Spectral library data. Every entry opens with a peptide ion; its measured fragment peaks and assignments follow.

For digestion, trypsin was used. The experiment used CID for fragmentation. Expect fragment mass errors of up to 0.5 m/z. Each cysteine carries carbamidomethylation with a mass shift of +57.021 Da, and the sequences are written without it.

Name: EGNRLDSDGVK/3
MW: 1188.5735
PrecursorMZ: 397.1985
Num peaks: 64
129.17 3 y1-H2O
136.08 3
147.12 3 y1
169.07 2
180.14 2
220.10 25
220.75 6
229.16 23 b4 2+ or y2-NH3
230.20 2
237.99 2
253.23 6 y5 2+
254.22 7
256.34 2
261.20 2
262.95 4
265.30 2
303.27 12 y3
304.27 2
310.89 6 y6 2+
317.81 2
413.24 2
417.67 3
418.33 9 y4
426.23 3
426.90 3
436.29 3
439.28 100 b4-H2O
440.27 16
445.41 3 y8 2+
467.40 2
502.36 2
504.46 4
505.31 52 y5
506.27 9 y5 13C
512.37 3
513.51 2
529.29 3
530.39 3
534.31 11
535.27 4
537.34 2
539.10 3
552.30 12 b5-H2O
553.29 4
557.36 3
558.30 3
569.04 4
577.95 3
584.29 3
602.27 20
603.27 4
620.31 38 y6
621.31 7 y6 13C
656.39 3
657.40 4
667.38 6 b6-H2O
681.28 3
692.41 12
693.40 16
694.39 5
715.43 9 y7-H2O
716.45 3
733.45 10 y7
734.44 3 y7 13C
Match confidence: 99%

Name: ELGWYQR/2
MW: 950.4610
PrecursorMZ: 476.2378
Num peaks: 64
147.12 6
159.07 25 immonium W
175.10 38 y1
181.07 11
187.03 17
197.11 10
198.09 13
199.15 5
215.15 13 a2
216.11 45
217.12 29
225.17 15 b2-H2O
235.14 5
243.17 14 b2
244.15 100
245.17 6
246.22 5
258.18 8
262.19 5
263.11 8
274.19 4
275.22 9
286.20 11 y2-NH3
289.20 7
292.20 15
302.18 5
303.25 49 y2
304.34 5
318.26 5
326.82 8 y4 2+
343.23 4
346.40 9
387.32 5
396.28 7
466.25 14 y3
488.30 14
514.01 5
559.33 12
560.36 5
561.52 5
590.46 5
603.37 7
614.55 22
627.94 11
631.28 37 b5-H2O
633.92 25
635.02 6
651.39 41
652.33 15 y4
656.47 18
657.51 5
670.20 5
671.30 5
687.38 15
688.41 8
689.41 7
707.40 5
709.32 72 y5
710.34 14 y5 13C
759.33 6 b6-H2O
780.42 8
788.31 8
803.41 4
806.30 9
Match confidence: 98%

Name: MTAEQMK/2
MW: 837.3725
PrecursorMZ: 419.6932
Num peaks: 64
129.22 2
130.12 2 y1-NH3
147.08 3 y1
160.08 12
169.09 2
187.13 2
205.13 13 a2
215.13 2 b2-H2O
217.20 2
218.25 1
225.19 2
229.01 2
233.12 17 b2
245.21 2
246.18 1
253.15 2
262.24 2
276.13 2 a3
278.27 2 y2
286.21 5 b3-H2O
288.38 2
330.27 2
333.31 2
336.63 2
338.48 2
341.91 4
344.58 2
345.30 3
444.52 2
446.35 2
491.44 2
492.32 2
502.42 2
520.65 2
521.54 2
535.29 12 y4
536.35 1 y4 13C
546.45 1
555.14 2
556.02 1
561.30 3 b5
564.07 2
571.12 2
588.38 2 y5-H2O
589.36 1
590.41 2
592.38 6
593.33 10
594.35 2
600.38 2
606.33 100 y5
607.34 9 y5 13C
611.34 2
674.42 2
689.42 3 y6-H2O
690.38 2
691.41 2
692.38 3 b6
706.53 2
707.41 53 y6
708.44 8 y6 13C
709.42 2
717.36 20
718.45 3
Match confidence: 99%

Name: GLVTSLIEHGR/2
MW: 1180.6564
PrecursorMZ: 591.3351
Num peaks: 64
225.13 7
232.20 7 y2
270.24 8 b3
314.28 7
353.30 7 b4-H2O
362.84 5 y6 2+
369.31 35 y3
370.28 7 y3 13C
371.34 9 b4
397.39 7
406.42 12 y7 2+
432.31 7
436.33 6
440.33 9 b5-H2O
447.97 8 y8-H2O 2+
452.36 6
454.37 7
456.92 65 y8 2+
458.28 9 b5
464.27 5
497.51 20 y9-H2O 2+
498.29 77 y4
499.28 15 y4 13C
506.30 51 y9 2+
506.91 25
508.36 8
611.34 100 y5
612.35 23 y5 13C
619.23 13
620.36 12
629.49 13
634.05 5
645.51 5
647.06 8
648.13 19
660.60 6
665.03 47
666.21 13
684.49 7 b7
686.41 7
688.68 5
693.18 9
694.36 13
697.43 10
721.99 6
724.45 56 y6
725.59 17 y6 13C
729.45 7
732.47 10
733.53 12
765.07 7
792.98 6
793.70 21
811.51 67 y7
812.50 22 y7 13C
823.42 7
879.54 12
880.56 18
881.51 7
912.56 70 y8
913.66 22 y8 13C
950.53 7 b9
970.47 15
1011.59 10 y9
Match confidence: 99%